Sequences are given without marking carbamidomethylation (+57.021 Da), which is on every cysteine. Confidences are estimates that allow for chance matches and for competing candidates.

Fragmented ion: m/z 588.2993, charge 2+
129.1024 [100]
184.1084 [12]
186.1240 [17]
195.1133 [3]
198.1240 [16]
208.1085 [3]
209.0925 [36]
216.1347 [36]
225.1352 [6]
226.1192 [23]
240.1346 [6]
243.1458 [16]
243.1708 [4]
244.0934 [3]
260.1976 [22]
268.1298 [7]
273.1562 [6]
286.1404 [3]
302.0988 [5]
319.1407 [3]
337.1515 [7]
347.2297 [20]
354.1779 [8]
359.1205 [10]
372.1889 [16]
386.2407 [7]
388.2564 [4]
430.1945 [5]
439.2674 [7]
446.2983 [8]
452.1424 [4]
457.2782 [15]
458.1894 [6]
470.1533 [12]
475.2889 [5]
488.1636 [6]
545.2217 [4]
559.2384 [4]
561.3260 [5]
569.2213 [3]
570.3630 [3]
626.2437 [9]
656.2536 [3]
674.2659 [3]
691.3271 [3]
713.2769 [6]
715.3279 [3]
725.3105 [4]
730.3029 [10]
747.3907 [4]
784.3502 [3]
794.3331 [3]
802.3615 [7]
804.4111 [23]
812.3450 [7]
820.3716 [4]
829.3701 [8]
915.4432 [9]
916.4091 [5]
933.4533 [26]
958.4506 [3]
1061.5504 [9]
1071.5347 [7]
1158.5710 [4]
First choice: NKEGGEDVSKL
Confidence: very strong
Mods: none | Monoisotopic mass: 1174.5830 Da | Explained intensity: 39% | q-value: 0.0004 | From protein: Probable elongation factor 1-beta/1-delta 2 (eef-1B.2, Q9U2H9) | Residues the ladder does not order: G5-E6, K10-L11
Peak assignments:
m/z 933.4533: y9
m/z 226.1192: b2-NH3
m/z 804.4111: y8
m/z 260.1976: y2
m/z 347.2297: y3
m/z 243.1458: b2
m/z 372.1889: b3
m/z 359.1205: int GGED
m/z 730.3029: b7
m/z 915.4432: y9-H2O
m/z 1061.5504: y10
m/z 446.2983: y4
m/z 829.3701: b8
m/z 354.1779: b3-H2O
m/z 812.3450: b8-NH3
m/z 225.1352: b2-H2O
m/z 713.2769: b7-NH3
m/z 916.4091: b9
m/z 302.0988: int GED
m/z 561.3260: y5
m/z 243.1708: y2-NH3
m/z 747.3907: y7
m/z 244.0934: int EGG

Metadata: Taxonomy: Caenorhabditis elegans. Experimental condition: strain: syp-4::ha(ie29); gfp::cosa-1(meIs8); genotype: HA-tagged SYP-4, GFP-tagged COSA-1; material: meiotic nuclei from germline; time: young adult (48 hours after L1); medium: peptone-enriched nematode growth medium with E. coli OP50; treatment: bait: anti-HA antibody (SYP-4::HA); extract: anti-HA immunoprecipitation, in-gel digestion. Proteins were cut into peptides with chymotrypsin.